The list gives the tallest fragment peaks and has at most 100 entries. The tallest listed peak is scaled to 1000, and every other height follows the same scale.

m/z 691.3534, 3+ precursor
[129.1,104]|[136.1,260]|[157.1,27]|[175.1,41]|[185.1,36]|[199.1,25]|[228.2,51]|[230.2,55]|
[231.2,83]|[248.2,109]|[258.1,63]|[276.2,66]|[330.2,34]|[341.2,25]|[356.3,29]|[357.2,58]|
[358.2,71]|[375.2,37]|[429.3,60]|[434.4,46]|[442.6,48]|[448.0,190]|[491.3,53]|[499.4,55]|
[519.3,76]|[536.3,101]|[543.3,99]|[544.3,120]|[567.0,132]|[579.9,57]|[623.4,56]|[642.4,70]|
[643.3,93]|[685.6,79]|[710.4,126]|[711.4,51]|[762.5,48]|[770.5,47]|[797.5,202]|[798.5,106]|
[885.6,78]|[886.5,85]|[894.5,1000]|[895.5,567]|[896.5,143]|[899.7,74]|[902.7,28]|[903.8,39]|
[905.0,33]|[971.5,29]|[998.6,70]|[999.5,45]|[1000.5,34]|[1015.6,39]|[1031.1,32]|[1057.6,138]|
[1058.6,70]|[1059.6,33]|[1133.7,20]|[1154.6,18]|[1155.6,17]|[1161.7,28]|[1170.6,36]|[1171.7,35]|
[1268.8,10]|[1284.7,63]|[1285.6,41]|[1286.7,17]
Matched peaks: 175.1 [y(1) +R], 536.3 [y(4) +PYT], 623.4 [y(5) +S], 710.4 [y(6) +S], 797.5 [y(7) +S], 894.5 [y(8) +P], 448.0 [y(8)^2], 1057.6 [y(9) +Y], 1170.6 [y(10) +L], 1284.7 [y(11) +N], 567.0 [y(15)^3], 375.2 [b(3) +QFV], 1015.6 [b(9)], 157.1 [y(1)-18], 519.3 [y(4)-17], 357.2 [b(3)-18], 358.2 [b(3)-17], 429.3 [b(4)-17], 544.3 [b(5)-17], 642.4 [b(6)-18], 770.5 [b(7)-18], 885.6 [b(8)-17], 998.6 [b(9)-17], 1161.7 [b(10)-17], 248.2 [a(2)], 543.3 [b(5)-18 or y(14)^3], 136.1 [Imm-Y], 711.4 [y(6)+i], 798.5 [y(7)+i], 895.5 [y(8)+i], 999.5 [b(9)-17+i], 1058.6 [y(9)+i], 1285.6 [y(11)+i]
Top candidate: QFVADVKNLYPSSSPYTR
Match confidence: 98%
Other candidates: -
Chemical formula: C94H142N24O29 | Precursor error: +0.4 ppm | Backbone bonds with an ion: 10 of 17 | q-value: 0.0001 | Source protein: Protein SGT1 homolog (SUGT1, Q9Y2Z0) | Position in protein: 268-285 | Organism: Homo sapiens | Neutral mass: 2071.038 Da

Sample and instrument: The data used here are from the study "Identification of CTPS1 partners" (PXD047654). The sample originates from Homo sapiens. The study asks which proteins associate with the CTP synthetase CTPS1. GFP-tagged CTPS1 or GFP alone was stably expressed in CTPS1-knockout HEK293T cells and pulled down with anti-GFP beads for interactor identification by LC-MS/MS, with four independent samples per bait. The digestion used trypsin. Note that the data were acquired on Orbitrap Fusion with HCD fragmentation. Expect fragment mass errors of up to 0.5 m/z.